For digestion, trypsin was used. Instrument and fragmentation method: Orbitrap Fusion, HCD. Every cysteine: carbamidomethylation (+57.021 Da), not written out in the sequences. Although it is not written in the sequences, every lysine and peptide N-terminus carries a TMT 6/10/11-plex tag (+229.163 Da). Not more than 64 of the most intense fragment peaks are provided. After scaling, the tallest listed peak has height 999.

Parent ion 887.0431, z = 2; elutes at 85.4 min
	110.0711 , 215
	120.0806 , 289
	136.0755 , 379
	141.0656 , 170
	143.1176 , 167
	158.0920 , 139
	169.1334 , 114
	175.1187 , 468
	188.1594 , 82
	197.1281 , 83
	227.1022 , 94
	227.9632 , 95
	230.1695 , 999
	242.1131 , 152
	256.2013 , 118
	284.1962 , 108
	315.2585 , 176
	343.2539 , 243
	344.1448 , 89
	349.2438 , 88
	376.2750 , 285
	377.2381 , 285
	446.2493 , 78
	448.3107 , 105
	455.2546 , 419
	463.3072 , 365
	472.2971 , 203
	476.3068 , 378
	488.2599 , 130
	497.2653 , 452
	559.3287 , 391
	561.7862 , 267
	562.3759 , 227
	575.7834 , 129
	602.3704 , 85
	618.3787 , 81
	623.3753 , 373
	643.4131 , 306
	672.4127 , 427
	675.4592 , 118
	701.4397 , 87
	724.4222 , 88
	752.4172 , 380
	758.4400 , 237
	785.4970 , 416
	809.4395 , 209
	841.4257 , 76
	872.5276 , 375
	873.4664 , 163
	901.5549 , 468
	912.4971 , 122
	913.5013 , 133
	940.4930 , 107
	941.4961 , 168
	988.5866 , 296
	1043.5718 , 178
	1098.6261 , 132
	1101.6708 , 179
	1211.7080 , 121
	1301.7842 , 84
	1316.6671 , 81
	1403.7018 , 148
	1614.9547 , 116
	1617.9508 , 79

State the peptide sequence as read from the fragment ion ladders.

From precursor m/z 887.0431 and charge 2+, the neutral mass comes to 1772.072 Da.

The y series goes from the C-terminus, and its starting value is water plus a proton (19.018):
y1 376.2750: +357.2572 = K(+229.16)
y2 463.3072: +87.0322 = S
y3 562.3759: +99.0687 = V
y4 675.4592: +113.0833 = L/I
y6 901.5549: +226.0957 = possibly E + P
y7 988.5866: +87.0317 = S
y8 1101.6708: +113.0842 = L/I
y10 1301.7842: +200.1134 = possibly L/I + S, or T + V
Mass difference, last y ion to MH+: 471.29 = possibly E + L/I, after taking off the terminal +229.16

b series read N-terminus first; origin at a proton (1.007):
b1 343.2539: +342.2466 = L/I with the terminal +229.16
b2 472.2971: +129.0432 = E
b3 559.3287: +87.0316 = S
b4 672.4127: +113.0840 = L/I
b5 785.4970: +113.0843 = L/I
b6 872.5276: +87.0306 = S
b8 1098.6261: +226.0985 = possibly E + P
b9 1211.7080: +113.0819 = L/I
Beyond the last b ion, up to the whole peptide (MH+, less water): 543.36 = residues left unassigned

What the steps support is LESLLS(226.0985 Da)LVSK; they leave the rest open. Any L could be I.

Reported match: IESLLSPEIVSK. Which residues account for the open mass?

226.0985: PE, 226.095 by calculation
Peptide mass: 1772.070 Da (calculated).

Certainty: confident
Identified fragments: 376.2750 [y1+] | 463.3072 [y2+] | 562.3759 [y3+] | 675.4592 [y4+] | 901.5549 [y6+] | 988.5866 [y7+] | 1101.6708 [y8+] | 1301.7842 [y10+] | 343.2539 [b1+] | 472.2971 [b2+] | 559.3287 [b3+] | 672.4127 [b4+] | 785.4970 [b5+] | 872.5276 [b6+] | 1098.6261 [b8+] | 1211.7080 [b9+] | 315.2585 [a1+] | 230.1695 [whole tag]